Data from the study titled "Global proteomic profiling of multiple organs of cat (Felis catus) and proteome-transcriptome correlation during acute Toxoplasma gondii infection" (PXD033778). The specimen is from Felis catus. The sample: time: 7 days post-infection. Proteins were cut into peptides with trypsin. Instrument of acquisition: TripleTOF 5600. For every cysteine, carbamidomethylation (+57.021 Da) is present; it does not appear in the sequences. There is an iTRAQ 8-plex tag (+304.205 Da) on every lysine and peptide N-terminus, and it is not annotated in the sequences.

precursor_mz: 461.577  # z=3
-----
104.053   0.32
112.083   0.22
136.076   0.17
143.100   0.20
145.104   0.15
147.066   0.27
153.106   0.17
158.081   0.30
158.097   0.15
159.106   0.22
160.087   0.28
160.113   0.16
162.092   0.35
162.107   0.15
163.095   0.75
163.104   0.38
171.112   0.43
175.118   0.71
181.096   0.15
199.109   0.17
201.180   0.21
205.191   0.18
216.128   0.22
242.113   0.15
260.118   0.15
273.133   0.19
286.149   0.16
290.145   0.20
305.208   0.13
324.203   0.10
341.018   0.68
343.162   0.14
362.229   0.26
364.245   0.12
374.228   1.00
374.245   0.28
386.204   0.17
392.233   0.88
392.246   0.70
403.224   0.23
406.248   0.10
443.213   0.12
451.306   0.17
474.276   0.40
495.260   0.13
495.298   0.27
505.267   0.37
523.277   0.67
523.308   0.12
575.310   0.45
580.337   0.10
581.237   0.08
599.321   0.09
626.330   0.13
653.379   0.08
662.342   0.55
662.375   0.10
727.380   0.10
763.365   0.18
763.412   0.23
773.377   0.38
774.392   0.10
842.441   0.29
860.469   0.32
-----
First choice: SMPTSTALDR
ID confidence: 0.99
Other possibilities: none close
Modified residues: only the fixed ones; Formula: C50[13C]7H99N16[15N]O20S; Explained intensity: 31%; Bond coverage: 8 of 9; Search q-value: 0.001; Order taken from the database: P3-T4
Fragment ions:
-----
104.053   0.32 (Imm-M)
112.083   0.22 (?)
136.076   0.17 (?)
143.100   0.20 (?)
145.104   0.15 (?)
147.066   0.27 (?)
153.106   0.17 (?)
158.081   0.30 (?)
158.097   0.15 (?)
159.106   0.22 (?)
160.087   0.28 (?)
160.113   0.16 (?)
162.092   0.35 (?)
162.107   0.15 (?)
163.095   0.75 (?)
163.104   0.38 (?)
171.112   0.43 (?)
175.118   0.71 (y1)
181.096   0.15 (?)
199.109   0.17 (?)
201.180   0.21 (?)
205.191   0.18 (?)
216.128   0.22 (?)
242.113   0.15 (?)
260.118   0.15 (?)
273.133   0.19 (?)
286.149   0.16 (?)
290.145   0.20 (y2)
305.208   0.13 (?)
324.203   0.10 (?)
341.018   0.68 (?)
343.162   0.14 (?)
362.229   0.26 (?)
364.245   0.12 (a1)
374.228   1.00 (?)
374.245   0.28 (?)
386.204   0.17 (y3-NH3)
392.233   0.88 (?)
392.246   0.70 (b1)
403.224   0.23 (y3)
406.248   0.10 (?)
443.213   0.12 (?)
451.306   0.17 (?)
474.276   0.40 (y4)
495.260   0.13 (?)
495.298   0.27 (a2)
505.267   0.37 (b2-H2O)
523.277   0.67 (b2)
523.308   0.12 (?)
575.310   0.45 (y5)
580.337   0.10 (?)
581.237   0.08 (?)
599.321   0.09 (?)
626.330   0.13 (?)
653.379   0.08 (?)
662.342   0.55 (y6)
662.375   0.10 (?)
727.380   0.10 (?)
763.365   0.18 (?)
763.412   0.23 (?)
773.377   0.38 (?)
774.392   0.10 (?)
842.441   0.29 (y8-H2O)
860.469   0.32 (?)
-----